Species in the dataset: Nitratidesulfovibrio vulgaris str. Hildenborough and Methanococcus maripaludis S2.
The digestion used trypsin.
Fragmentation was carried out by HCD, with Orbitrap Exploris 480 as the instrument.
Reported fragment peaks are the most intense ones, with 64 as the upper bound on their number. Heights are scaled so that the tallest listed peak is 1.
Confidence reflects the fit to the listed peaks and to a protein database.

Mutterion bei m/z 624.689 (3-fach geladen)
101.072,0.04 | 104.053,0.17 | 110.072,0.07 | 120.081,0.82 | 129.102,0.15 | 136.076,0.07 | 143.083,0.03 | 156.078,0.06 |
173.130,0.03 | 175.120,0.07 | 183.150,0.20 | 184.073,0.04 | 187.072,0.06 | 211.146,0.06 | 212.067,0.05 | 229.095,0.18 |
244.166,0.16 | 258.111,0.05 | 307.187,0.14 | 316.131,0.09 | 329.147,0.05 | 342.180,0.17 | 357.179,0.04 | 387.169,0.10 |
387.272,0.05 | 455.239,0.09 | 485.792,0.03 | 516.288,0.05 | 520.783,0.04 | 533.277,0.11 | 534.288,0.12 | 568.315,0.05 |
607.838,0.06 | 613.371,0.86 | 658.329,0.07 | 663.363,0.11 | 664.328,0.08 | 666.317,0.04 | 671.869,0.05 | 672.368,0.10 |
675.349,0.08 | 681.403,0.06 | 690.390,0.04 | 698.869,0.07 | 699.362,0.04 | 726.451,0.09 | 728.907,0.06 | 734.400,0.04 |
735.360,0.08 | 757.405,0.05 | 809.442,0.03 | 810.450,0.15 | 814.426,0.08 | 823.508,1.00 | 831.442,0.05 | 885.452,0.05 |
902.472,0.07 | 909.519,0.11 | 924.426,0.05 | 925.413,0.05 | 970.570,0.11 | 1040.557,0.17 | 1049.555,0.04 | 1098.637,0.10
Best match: NNILGYVGAFPIPEVIR - almost certain, 99%
PTMs: none; Molecular formula: C88H138N22O23; Monoisotopic mass: 1871.0305 Da; Intensity explained: 60%; From protein: Membrane protein, Bmp family (DVU_1067, Q72D62); Location: 175-191; Taxon: Nitratidesulfovibrio vulgaris
Identified fragments:
| m/z | ion |
|---|---|
| 175.120 | y1 |
| 387.272 | y3 |
| 613.371 | y5 |
| 307.187 | y5++ |
| 726.451 | y6 |
| 823.508 | y7 |
| 970.570 | y8 |
| 485.792 | y8++ |
| 1098.637 | y10 |
| 229.095 | b2 |
| 342.180 | b3 |
| 675.349 | b6 |
| 831.442 | b8 |
| 902.472 | b9 |
| 1049.555 | b10 |
| 672.368 | y12-NH3++ |
| 212.067 | b2-NH3 |
| 658.329 | b6-NH3 |
| 885.452 | b9-NH3 |
| 183.150 | int(PI-CO) |
| 211.146 | int(PI) |
| 120.081 | F immonium |
| 136.076 | Y immonium |
Likely interfering peptide: EGFAAADAVMVELLGGGKH/3 at m/z 624.65, with y1 156.078, b2 187.072, y5 455.239, y7 681.403, y8 810.450, y9 909.519, y10 1040.557